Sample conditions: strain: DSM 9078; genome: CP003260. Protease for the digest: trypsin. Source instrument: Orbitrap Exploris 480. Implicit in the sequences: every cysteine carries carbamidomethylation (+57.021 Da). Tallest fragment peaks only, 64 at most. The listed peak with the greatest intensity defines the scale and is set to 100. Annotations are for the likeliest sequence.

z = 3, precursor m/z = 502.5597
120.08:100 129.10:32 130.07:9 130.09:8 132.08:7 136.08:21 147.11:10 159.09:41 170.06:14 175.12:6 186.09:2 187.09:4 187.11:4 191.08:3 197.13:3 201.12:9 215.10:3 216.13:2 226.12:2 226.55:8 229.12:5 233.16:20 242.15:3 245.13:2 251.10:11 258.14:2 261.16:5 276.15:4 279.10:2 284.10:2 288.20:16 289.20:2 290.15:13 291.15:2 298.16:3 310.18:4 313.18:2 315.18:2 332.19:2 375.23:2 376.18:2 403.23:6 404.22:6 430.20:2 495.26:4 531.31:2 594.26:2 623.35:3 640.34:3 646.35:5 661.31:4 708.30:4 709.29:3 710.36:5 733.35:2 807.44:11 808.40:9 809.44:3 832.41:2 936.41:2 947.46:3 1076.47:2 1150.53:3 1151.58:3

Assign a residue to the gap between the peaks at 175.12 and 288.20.
The residue mass of leucine or isoleucine (L/I) is 113.08, which matches the gap of 113.08.

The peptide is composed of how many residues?
Length: 11 residues.

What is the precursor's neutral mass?
M = (m/z − 1.00728) × 3 = 1504.657 Da.

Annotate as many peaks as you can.
y1 175.12
y2 288.20
y3 403.23
y5 646.35
y7 947.46
immonium W 159.09

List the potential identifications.
WNEEDWDKDLR
Match confidence: 99%
Could also be: none found

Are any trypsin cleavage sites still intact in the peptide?
The chain stayed uncut after K8, which makes 1.

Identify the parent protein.
Glycosidase (Ferpe_0279, H9UA77), residues 356 to 366.